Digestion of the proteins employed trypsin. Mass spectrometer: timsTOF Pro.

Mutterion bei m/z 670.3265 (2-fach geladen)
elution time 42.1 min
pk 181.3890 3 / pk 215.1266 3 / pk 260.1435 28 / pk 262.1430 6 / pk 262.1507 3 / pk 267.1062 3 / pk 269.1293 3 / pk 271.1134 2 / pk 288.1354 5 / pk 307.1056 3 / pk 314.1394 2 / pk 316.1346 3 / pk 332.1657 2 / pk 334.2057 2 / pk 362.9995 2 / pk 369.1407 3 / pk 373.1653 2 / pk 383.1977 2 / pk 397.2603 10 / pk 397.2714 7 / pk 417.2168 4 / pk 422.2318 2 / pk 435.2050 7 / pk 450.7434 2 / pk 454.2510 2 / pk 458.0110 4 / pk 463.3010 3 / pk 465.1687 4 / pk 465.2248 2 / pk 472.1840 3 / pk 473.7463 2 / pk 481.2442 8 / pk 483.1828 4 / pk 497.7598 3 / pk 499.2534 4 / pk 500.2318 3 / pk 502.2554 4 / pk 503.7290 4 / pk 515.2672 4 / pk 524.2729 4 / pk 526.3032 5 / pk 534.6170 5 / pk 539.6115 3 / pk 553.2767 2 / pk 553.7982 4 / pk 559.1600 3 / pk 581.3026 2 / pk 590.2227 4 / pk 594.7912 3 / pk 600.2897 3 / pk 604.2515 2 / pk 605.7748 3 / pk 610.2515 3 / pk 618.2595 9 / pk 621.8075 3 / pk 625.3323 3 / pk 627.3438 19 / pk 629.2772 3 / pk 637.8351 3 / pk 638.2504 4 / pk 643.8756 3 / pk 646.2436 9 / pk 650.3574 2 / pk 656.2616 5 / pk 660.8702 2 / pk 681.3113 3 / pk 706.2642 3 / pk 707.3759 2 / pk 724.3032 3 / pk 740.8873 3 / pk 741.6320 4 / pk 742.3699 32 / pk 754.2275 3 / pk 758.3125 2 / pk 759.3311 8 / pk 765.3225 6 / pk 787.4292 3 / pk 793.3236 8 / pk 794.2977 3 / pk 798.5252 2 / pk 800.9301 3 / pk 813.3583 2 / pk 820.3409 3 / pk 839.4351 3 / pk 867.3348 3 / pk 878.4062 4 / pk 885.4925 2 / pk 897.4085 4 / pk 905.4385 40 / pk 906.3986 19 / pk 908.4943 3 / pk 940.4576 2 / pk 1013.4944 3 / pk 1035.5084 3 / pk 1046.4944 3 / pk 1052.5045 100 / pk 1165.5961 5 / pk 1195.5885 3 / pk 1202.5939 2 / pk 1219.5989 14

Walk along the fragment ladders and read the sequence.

Precursor (2+) at m/z 670.3265: neutral mass 1338.638 Da.

y ladder, starting at 19.018 for water plus a proton, read from the C-terminus:
y? 397.2603: +378.2425 = an open gap
y? 526.3032: +129.0429 = E
y? 627.3438: +101.0406 = T
y? 742.3699: +115.0261 = D
y? 905.4385: +163.0686 = Y
y? 1052.5045: +147.0660 = F
y? 1165.5961: +113.0916 = L/I
From the last y ion to the intact peptide (MH+): 174.05 = C(+71.04)

The b ions, taken from the N-terminus, build up from a proton (1.007):
b2 288.1354: +287.1281 = possibly C(+71.04) + L/I, or M + R, or T + W (order not shown)
b3 435.2050: +147.0696 = F

Reading, N- to C-terminus: C(pam)LFYDTE(378.2425 Da) (unresolved stretches are given as masses). L stands for leucine or isoleucine, which have the same mass.

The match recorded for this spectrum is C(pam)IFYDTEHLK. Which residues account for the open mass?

Gap 378.2425 -> HLK (378.238)
The whole peptide comes to 1338.628 Da, against 1338.638 measured.

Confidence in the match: firm
What each peak is: 397.26 y(3), 526.30 y(4), 627.34 y(5), 742.37 y(6), 905.44 y(7), 1052.50 y(8), 1165.60 y(9), 288.14 b(2), 435.21 b(3), 260.14 a(2), 267.11 int EH, 481.24 int TEHL, 483.18 int DTEH